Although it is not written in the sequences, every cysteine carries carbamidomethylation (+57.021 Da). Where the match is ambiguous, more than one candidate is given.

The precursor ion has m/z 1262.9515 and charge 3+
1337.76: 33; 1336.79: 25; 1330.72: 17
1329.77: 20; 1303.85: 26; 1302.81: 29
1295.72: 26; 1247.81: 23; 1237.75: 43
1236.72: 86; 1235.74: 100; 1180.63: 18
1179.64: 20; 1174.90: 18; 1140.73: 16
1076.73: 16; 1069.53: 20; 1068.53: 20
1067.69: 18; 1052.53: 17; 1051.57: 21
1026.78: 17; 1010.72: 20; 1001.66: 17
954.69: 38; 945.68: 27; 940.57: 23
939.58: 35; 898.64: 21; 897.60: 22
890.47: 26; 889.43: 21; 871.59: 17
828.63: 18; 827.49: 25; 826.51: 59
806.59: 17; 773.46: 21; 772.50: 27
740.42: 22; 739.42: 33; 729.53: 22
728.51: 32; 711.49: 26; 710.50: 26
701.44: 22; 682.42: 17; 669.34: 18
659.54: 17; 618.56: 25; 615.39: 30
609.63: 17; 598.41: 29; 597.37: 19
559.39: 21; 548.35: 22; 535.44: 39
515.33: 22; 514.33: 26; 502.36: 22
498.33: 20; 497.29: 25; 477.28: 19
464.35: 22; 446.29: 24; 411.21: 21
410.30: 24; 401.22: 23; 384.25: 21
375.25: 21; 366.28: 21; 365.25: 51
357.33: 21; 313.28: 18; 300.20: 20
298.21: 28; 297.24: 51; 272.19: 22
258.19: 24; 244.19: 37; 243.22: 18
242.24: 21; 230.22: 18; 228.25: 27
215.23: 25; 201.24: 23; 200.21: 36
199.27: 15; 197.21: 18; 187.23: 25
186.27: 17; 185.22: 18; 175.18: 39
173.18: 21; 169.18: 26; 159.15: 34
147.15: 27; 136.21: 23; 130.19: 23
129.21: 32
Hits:
1. LTTGQNLPNGHAAWAMDQIMTGAATPAQISGFAVSMK (confidence 90%)
Modifications: none
Theoretical neutral mass: 3785.8328 Da
Error: -0.0 ppm
Explained intensity: 36%
Bonds covered: 14 of 36
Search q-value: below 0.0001
From protein: Anthranilate phosphoribosyltransferase (trpD, A0R048)
Position in protein: 28-64
Species: Mycolicibacterium smegmatis
Explained peaks: 1235.74 -> y12; 1236.72 -> y12 13C; 826.51 -> y8; 365.25 -> y3; 535.44 -> y5; 939.58 -> y9 or b9; 159.15 -> W immonium; 739.42 -> y7; 728.51 -> b7; 129.21 -> y1-H2O; 615.39 -> b6; 598.41 -> b6-NH3; 147.15 -> y1; 711.49 -> b7-NH3; 710.50 -> b7-H2O; 827.49 -> y8 13C; 1336.79 -> y13; 215.23 -> b2; 187.23 -> a2; 618.56 -> y12++; 446.29 -> y4-H2O; 464.35 -> y4; 1010.72 -> b19++; 597.37 -> b6-H2O; 1067.69 -> y10; 197.21 -> b2-H2O; 1001.66 -> b19-H2O++; 682.42 -> y6

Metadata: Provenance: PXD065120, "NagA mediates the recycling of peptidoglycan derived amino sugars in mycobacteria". Biological source: Mycolicibacterium smegmatis. Sample details: material: whole cells; medium: Middlebrook 7H9; time: mid-exponential phase (OD600 0.8); genotype: wild type. Protease: trypsin. Mass spectrometer used: Orbitrap Fusion. Low-resolution MS/MS; allow 0.5 m/z on fragment masses.